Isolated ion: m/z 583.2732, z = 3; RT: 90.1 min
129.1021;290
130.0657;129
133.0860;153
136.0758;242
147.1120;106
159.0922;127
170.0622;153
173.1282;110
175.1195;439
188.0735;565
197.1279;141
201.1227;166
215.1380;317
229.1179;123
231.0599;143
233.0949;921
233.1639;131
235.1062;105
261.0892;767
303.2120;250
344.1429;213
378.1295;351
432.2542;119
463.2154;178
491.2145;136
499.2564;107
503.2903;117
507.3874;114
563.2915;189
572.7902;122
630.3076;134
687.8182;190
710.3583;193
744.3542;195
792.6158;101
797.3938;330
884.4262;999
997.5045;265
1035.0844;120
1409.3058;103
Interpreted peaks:
| m/z | ion |
|---|---|
| 175.1195 | y1 +R |
| 303.2120 | y2 +K |
| 432.2542 | y3 +E |
| 563.2915 | y4 +M |
| 710.3583 | y5 +F |
| 797.3938 | y6 +S |
| 884.4262 | y7 +S |
| 997.5045 | y8 +L |
| 499.2564 | y8^2 |
| 572.7902 | y9^2 +F |
| 630.3076 | y10^2 +D |
| 687.8182 | y11^2 +D |
| 744.3542 | y12^2 +I |
| 261.0892 | b2 +ME |
| 233.0949 | a2 |
| 173.1282 | internal LS-CO |
| 201.1227 | internal LS |
| 229.1179 | internal ID |
| 231.0599 | internal DD |
| 235.1062 | internal SF |
| 344.1429 | internal IDD |
| 378.1295 | internal DDF |
| 463.2154 | internal DFLS |
| 491.2145 | internal IDDF |
First choice: MEIDDFLSSFMEKR (0.99)
Precursor mass error: +1.2 ppm; Explained intensity: 70%; Backbone bonds with an ion: 12 of 13; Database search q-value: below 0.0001; Protein match: Vacuolar protein sorting-associated protein 37A (VPS37A, Q8NEZ2); Location: 357-370; Measured neutral mass: 1746.798 Da; Order not fixed by the main ion series: M1-E2

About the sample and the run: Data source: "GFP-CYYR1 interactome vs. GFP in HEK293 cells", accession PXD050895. The biological material was derived from Homo sapiens. Sample details: strain: HEK293; material: cell lysate; extract: GFP-Trap affinity pull-down. Cleaved with trypsin. Instrument: Q Exactive HF-X; fragmentation: HCD.